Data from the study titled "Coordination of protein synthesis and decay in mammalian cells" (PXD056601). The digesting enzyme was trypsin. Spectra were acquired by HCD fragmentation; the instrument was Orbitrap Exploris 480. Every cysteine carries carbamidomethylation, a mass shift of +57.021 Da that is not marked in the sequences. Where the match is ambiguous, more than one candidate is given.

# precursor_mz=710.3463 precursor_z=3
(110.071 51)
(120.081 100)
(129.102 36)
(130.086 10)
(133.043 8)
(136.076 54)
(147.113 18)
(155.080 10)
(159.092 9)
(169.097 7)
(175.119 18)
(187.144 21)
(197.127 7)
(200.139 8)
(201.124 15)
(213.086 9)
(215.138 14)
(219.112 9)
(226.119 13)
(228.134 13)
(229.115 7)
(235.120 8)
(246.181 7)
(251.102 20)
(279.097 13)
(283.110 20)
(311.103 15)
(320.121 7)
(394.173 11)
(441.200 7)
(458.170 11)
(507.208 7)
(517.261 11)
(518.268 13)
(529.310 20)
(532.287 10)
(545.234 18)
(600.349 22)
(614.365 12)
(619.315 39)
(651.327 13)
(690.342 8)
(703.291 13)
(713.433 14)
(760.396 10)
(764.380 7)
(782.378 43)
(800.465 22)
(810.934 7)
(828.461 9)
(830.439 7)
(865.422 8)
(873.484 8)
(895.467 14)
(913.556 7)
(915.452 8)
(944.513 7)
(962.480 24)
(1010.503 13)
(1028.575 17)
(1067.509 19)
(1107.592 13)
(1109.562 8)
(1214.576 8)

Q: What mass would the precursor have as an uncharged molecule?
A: M = (m/z − 1.00728) × 3 = 2128.017 Da.

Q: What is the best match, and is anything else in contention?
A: TLQEAFPGAFGDLYTQNTR, 0.99

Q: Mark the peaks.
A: 120.081 -> imm F, 136.076 -> imm Y, 782.378 -> y6, 619.315 -> y5, 187.144 -> a2, 1067.509 -> y9, 175.119 -> y1, 545.234 -> internal-PGAFGD, 895.467 -> y7, 215.138 -> b2, 226.119 -> internal-PGA, 518.268 -> y4, 1214.576 -> y10, 915.452 -> b9, 690.342 -> b6, 320.121 -> internal-FGD, 197.127 -> b2-H2O

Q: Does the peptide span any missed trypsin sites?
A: None.

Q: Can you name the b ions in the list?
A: b2, b6 and b9.